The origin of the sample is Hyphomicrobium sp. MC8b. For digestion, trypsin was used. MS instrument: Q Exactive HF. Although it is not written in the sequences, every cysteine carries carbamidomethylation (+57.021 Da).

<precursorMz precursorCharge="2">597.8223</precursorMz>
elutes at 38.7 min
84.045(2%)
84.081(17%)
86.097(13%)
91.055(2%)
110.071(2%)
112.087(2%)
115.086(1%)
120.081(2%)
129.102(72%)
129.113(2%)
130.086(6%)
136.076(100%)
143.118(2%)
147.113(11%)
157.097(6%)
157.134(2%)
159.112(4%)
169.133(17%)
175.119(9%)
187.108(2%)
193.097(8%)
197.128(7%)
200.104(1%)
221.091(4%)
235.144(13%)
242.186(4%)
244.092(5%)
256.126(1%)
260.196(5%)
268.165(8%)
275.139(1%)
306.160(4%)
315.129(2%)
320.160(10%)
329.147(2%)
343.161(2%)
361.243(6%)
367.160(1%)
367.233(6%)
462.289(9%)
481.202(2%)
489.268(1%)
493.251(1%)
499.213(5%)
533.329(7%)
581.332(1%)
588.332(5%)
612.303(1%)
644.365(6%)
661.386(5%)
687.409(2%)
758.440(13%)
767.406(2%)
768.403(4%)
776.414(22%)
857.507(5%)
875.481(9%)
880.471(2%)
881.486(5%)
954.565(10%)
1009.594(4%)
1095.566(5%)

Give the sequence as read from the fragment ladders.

From precursor m/z 597.8223 and charge 2+, the neutral mass comes to 1193.630 Da.

y ions, from the C-terminus, starting at water plus a proton (19.018):
y1 147.113: +128.095 = K
y2 260.196: +113.083 = L/I
y3 361.243: +101.047 = T
y4 462.289: +101.046 = T
y5 533.329: +71.040 = A
y6 661.386: +128.057 = Q
y7 776.414: +115.028 = D
y8 875.481: +99.067 = V
y10 1095.566: +220.085 = a gap consistent with G + Y
Delta mass, final y ion to intact peptide (MH+): 99.07 = V

b ladder, starting at 1.007 for a proton, read from the N-terminus:
b 157.097: +156.090 = a gap consistent with R, or G + V
b 320.160: +163.063 = Y

Joining the ladders at b 157.097 and y 1095.566: 57.02 = G

Record: peptide VGYVDQATTLK, matched; mass 1193.629 Da, calculated. Telling L from I takes more than these masses.

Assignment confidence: 0.99
Identified fragments: 147.113: y1 +K; 260.196: y2 +L; 361.243: y3 +T; 462.289: y4 +T; 533.329: y5 +A; 661.386: y6 +Q; 776.414: y7 +D; 875.481: y8 +V; 1095.566: y10 +GY; 157.097: b2 +VG; 320.160: b3 +Y; 130.086: y1-NH3; 644.365: y6-NH3; 129.102: a2; 193.097: internal GY-CO; 200.104: internal QA; 221.091: internal GY; 244.092: internal DQ; 315.129: internal DQA; 343.161: internal VDQ; 84.045: immonium Q-NH3; 84.081: immonium K-NH3; 86.097: immonium L/I; 136.076: immonium Y
Likely interfering peptide: LKPVAVVDNLK (2+), giving 242.186: b2; 489.268: y4; 588.332: y5; 758.440: y7; 857.507: y8; 954.565: y9